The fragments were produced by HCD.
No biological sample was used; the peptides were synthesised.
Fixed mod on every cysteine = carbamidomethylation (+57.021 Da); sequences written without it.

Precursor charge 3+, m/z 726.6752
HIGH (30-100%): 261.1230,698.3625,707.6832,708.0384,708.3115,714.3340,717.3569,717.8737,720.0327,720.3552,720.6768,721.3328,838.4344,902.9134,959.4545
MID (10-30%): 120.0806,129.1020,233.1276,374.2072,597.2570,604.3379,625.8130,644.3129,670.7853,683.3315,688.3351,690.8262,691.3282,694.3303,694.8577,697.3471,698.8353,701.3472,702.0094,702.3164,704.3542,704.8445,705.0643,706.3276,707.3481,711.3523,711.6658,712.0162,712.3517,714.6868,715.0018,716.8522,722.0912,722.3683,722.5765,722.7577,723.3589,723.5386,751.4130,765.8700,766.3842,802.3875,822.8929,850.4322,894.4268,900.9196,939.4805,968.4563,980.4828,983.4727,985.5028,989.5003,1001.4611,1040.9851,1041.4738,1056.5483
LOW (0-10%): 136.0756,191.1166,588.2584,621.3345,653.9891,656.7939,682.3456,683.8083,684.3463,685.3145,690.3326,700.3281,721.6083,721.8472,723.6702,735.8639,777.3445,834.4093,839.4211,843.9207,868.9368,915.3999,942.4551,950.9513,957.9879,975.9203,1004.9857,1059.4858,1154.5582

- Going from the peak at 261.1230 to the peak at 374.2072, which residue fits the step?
  The two peaks differ by 113.0842; this matches leucine or isoleucine (L/I), residue mass 113.0841.

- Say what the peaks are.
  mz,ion
120.0806,imm F
136.0756,imm Y
233.1276,a2
261.1230,b2
374.2072,b3
588.2584,b10-H2O++
597.2570,b10++
604.3379,y6
621.3345,y12++
670.7853,b11++
701.3472,y13++
720.6768,p-H2O+++
751.4130,y7
765.8700,y14++
822.8929,y15++
838.4344,y8
902.9134,y16++
950.9513,y17-NH3++
959.4545,y17++
985.5028,y9
1040.9851,y18++
1056.5483,y10

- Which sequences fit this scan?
  - PYICNECGKAFSFGSALTR - confident

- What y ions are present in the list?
  y6, y7, y8, y9, y10, y12, y13, y14, y15, y16, y17 and y18.

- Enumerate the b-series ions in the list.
  b2, b3, b10 and b11.

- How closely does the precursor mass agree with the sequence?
  The theoretical m/z is 726.6751, which gives an error of +0.2 ppm.

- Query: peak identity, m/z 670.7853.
  For m/z 670.7853, the assignment is b11++: the first 11 residues (PYICNECGKAF), charge 2+.